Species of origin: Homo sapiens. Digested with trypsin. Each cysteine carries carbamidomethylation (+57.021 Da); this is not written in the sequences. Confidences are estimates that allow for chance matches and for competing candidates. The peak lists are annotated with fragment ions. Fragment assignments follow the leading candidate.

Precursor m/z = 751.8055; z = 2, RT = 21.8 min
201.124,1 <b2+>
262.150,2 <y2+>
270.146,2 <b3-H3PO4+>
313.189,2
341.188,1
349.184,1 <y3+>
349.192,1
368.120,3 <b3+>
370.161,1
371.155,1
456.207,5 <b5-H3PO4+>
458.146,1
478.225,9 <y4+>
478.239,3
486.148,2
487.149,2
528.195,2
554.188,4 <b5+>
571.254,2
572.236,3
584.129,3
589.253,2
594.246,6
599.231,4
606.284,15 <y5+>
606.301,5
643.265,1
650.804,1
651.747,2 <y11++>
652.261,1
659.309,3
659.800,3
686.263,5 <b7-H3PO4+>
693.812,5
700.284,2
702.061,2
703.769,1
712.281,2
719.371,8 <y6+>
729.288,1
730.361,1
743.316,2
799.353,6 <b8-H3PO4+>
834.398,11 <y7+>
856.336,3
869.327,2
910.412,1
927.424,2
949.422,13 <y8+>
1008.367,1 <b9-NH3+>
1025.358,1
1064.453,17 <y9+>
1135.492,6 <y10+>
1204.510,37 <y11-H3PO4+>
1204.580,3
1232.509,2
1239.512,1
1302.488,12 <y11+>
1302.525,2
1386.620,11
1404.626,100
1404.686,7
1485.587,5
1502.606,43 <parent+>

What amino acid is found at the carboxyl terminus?
Arginine, R.

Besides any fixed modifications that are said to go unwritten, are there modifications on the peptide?
Yes, specifically phosphorylation on S3.

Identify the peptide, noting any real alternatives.
1) SIS(ph)ADDDLQESSR - very strong

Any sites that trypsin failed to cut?
Zero.